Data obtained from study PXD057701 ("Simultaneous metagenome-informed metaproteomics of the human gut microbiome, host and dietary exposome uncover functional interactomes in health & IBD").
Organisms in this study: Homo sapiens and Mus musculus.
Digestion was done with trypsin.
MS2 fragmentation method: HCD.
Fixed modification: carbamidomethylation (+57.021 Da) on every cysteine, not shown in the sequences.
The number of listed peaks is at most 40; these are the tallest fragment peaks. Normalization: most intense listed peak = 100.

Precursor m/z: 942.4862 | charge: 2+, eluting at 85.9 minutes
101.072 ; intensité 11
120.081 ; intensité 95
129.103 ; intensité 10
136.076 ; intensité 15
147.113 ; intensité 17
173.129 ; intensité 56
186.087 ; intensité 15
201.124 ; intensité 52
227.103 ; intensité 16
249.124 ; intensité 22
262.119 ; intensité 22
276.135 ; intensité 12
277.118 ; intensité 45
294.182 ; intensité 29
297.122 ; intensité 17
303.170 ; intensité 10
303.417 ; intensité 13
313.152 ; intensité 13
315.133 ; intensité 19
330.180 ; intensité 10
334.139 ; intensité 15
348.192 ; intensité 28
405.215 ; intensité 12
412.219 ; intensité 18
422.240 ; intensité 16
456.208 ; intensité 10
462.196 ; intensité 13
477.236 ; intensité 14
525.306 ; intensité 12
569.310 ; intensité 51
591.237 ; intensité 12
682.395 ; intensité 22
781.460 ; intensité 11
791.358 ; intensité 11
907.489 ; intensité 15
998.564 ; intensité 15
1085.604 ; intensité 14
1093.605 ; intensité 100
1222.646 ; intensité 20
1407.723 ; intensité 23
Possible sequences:
1) SIFEGQEPSQVIFQFK | 99%
Modifications: none
Formula: C88H130N20O26
Precursor mass error: +6.0 ppm
Cleavages seen: 11 of 15
From protein: Cadherin-17 (Cdh17, Q9R100)
Residues: 36-51
Protein's organism: Mus musculus
Specificity: one end was not made by the enzyme
Peak identities: 101.072 [imm. Q]; 120.081 [imm. F]; 129.103 [y1-H2O]; 147.113 [y1]; 173.129 [a2]; 186.087 [int GQ]; 201.124 [b2]; 227.103 [int EP]; 249.124 [int FE-CO]; 276.135 [int FQ]; 277.118 [int FE]; 294.182 [y2]; 297.122 [int EGQ-H2O]; 313.152 [int PSQ]; 315.133 [int EGQ]; 330.180 [b3-H2O]; 334.139 [int FEG]; 348.192 [b3]; 405.215 [y3-NH3]; 412.219 [int PSQV]; 422.240 [y3]; 462.196 [int FEGQ]; 477.236 [b4]; 525.306 [int PSQVI]; 569.310 [y4]; 682.395 [y5]; 781.460 [y6]; 791.358 [b7]; 1093.605 [y9]; 1222.646 [y10]; 1407.723 [y12]